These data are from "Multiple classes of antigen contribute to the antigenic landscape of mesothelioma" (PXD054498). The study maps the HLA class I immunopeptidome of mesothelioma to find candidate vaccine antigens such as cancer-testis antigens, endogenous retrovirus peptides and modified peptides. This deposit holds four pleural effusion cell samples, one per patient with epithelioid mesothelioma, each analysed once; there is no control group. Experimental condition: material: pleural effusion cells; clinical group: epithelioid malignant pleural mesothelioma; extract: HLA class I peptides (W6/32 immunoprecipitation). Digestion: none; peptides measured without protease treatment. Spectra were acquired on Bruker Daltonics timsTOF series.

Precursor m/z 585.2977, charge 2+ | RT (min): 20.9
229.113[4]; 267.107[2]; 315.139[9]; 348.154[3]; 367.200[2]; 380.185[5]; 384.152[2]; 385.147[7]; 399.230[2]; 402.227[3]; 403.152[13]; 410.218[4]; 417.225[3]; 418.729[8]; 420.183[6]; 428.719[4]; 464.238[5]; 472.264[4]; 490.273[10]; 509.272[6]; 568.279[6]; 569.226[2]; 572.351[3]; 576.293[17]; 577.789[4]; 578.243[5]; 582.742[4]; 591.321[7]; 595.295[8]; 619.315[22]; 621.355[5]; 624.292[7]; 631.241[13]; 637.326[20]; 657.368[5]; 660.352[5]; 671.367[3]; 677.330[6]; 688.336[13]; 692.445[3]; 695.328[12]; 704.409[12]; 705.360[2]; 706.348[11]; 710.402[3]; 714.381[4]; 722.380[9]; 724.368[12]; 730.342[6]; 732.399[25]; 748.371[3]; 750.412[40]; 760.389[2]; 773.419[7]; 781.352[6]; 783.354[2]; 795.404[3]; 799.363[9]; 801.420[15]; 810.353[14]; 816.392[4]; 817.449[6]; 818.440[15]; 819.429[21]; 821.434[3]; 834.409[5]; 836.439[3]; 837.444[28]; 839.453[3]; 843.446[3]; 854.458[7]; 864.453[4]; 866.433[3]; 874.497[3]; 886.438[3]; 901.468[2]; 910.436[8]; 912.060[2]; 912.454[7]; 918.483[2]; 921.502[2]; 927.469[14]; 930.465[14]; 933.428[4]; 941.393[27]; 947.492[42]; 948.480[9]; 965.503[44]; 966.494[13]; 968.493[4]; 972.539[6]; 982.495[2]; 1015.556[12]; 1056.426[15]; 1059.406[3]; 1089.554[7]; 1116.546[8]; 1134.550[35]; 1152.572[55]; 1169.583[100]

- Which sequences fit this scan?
  ELKHELSQW
Posterior probability: 99%

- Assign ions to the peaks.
  315.139	y(2)-H2O
367.200	b(6)-NH3 2+
403.152	y(3)-NH3
410.218	b(7)-H2O 2+
420.183	y(3)
464.238	y(7) 2+
490.273	b(4)-H2O
576.293	precursor-H2O 2+
619.315	b(5)-H2O
637.326	b(5)
732.399	b(6)-H2O
750.412	b(6)
781.352	y(6)-H2O
799.363	y(6)
819.429	b(7)-H2O
837.444	b(7)
910.436	y(7)-NH3
927.469	y(7)
947.492	b(8)-H2O
948.480	b(8)-NH3
965.503	b(8)
966.494	b(8) isotope
1169.583	precursor

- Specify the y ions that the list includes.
  y3, y6 and y7.

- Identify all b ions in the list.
  b5, b6, b7 and b8.

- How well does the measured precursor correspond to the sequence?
  Against the calculated m/z of 585.3011, the error is -5.8 ppm.

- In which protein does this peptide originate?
  Max-binding protein MNT (MNT, Q99583), residues 298 to 306.